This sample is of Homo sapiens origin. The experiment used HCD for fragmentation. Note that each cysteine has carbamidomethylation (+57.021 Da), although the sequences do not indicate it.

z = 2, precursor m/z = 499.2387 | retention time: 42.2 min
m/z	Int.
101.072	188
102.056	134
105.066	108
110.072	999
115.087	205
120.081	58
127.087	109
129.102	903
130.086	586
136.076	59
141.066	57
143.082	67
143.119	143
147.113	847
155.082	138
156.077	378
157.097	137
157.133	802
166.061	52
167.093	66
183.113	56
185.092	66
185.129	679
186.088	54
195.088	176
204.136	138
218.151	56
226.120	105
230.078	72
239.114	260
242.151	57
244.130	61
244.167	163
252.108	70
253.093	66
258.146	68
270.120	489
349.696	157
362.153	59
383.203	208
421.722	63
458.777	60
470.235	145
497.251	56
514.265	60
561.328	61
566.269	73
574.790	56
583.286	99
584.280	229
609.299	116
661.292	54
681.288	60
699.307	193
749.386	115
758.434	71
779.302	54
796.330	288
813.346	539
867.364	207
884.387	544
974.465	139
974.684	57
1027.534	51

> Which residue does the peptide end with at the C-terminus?
Histidine, i.e. H.

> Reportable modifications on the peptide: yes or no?
Nope.

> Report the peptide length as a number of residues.
A total of 9 residues.

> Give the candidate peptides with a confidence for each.
* IANDNSLNH | 99%

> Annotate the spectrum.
{"imm(H)": 110.072, "y1": 156.077, "a2": 157.133, "b2": 185.129, "internal AN": 186.088, "internal ND": 230.078, "y2-H2O": 252.108, "y2-NH3": 253.093, "y2": 270.120, "y3": 383.203, "y4": 470.235, "y5-H2O": 566.269, "y5": 584.280, "y6": 699.307, "y7-NH3": 796.330, "y7": 813.346, "y8-NH3": 867.364, "y8": 884.387}